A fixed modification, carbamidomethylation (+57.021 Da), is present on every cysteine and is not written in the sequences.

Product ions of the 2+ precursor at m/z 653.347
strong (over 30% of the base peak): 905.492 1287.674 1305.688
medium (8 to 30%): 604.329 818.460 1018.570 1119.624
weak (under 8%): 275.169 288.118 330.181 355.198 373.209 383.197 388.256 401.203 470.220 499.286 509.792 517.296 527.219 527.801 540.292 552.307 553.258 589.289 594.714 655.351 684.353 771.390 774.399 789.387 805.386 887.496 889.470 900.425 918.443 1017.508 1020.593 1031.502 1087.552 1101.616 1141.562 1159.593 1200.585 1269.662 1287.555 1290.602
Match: ADTISK(+86.04)SELQK, fairly confident
PTMs: hydroxyisobutyrylation on K6
Molecular formula: C55H96N14O22
Monoisotopic mass: 1304.6824 Da
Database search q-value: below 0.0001
Precursor neutral mass: 1304.679 Da
Residues whose order the peaks leave open: A1-D2
Peak identities:
ion	m/z
precursor	1305.688
y7	905.492
y5	604.329
y6	818.460
y9	1119.624
y8	1018.570
b3	288.118
y4	517.296
y3	388.256
y9-H2O	1101.616
b8-H2O	900.425
b4	401.203
b4-H2O	383.197
a4	373.209
y8++	509.792
b6-H2O	684.353
b8	918.443
b10-H2O	1141.562
y2	275.169
b5-H2O	470.220
b10	1159.593
b7	789.387
b7-H2O	771.390
y4-H2O	499.286

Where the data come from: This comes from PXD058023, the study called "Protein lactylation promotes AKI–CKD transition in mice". Source species: Mus musculus. Conditions of this sample: material: kidney. The peptides result from digestion with trypsin. Data acquired on timsTOF Pro. Peaks come from MaxQuant's processed lists, in which most multiply charged fragments are given as 1+.